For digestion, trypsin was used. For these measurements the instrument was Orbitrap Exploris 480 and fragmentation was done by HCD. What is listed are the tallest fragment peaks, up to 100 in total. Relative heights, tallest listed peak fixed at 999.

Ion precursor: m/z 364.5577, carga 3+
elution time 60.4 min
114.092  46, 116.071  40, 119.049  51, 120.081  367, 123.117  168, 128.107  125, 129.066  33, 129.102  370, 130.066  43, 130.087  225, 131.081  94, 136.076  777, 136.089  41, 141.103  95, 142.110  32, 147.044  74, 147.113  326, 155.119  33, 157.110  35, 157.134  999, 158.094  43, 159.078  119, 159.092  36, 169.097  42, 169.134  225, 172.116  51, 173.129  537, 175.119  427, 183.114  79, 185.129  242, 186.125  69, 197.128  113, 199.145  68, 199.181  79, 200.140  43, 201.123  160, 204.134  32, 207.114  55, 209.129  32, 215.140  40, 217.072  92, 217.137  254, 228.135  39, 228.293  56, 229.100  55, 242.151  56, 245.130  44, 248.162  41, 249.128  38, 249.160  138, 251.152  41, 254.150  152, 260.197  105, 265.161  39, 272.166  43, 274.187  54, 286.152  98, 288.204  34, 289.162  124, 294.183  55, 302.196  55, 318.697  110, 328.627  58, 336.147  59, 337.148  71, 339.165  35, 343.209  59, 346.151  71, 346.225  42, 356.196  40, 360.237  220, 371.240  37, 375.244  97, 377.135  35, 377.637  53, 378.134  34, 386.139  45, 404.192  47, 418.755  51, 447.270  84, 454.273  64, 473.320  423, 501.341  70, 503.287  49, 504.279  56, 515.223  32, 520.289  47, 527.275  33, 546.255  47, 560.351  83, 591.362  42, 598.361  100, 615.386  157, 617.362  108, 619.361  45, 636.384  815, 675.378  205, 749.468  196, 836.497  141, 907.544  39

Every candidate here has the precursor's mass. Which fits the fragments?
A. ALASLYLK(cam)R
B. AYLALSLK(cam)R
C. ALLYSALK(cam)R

Option: A; peptide: ALASLYLK(cam)R.

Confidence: high
Explained peaks: 136.076: immonium Y, 157.110: y1-18, 157.134: a2, 158.094: y1-17, 175.119: y1, 185.129: b2, 318.697: y4^2, 343.209: y2-17, 360.237: y2, 418.755: y6^2, 454.273: y7^2, 473.320: y3, 619.361: y4-17, 636.384: y4, 749.468: y5, 836.497: y6, 907.544: y7